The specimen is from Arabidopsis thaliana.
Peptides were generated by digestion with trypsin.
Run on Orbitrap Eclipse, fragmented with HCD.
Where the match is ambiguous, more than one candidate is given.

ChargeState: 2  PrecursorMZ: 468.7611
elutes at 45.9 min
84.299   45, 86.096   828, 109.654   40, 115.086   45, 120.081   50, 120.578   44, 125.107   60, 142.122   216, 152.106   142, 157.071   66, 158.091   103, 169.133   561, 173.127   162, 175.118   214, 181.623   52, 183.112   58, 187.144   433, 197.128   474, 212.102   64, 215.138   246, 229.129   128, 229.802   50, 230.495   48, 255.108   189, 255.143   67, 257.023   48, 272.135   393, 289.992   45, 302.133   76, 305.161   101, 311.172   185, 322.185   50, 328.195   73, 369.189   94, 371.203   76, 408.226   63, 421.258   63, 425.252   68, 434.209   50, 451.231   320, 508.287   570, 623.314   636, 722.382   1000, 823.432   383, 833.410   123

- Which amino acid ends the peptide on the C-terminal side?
  Arginine, R.

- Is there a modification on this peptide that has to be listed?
  No, nothing to report.

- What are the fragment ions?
  86.10 (imm(L/I)), 120.08 (imm(F)), 158.09 (y1-NH3), 175.12 (y1), 187.14 (a2), 197.13 (b2-H2O), 215.14 (b2), 302.13 (internal VDS), 305.16 (y2-NH3), 322.19 (y2), 421.26 (y3), 508.29 (y4), 623.31 (y5), 722.38 (y6), 823.43 (y7)

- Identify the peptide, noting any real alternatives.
  LTVDSVFR (very high)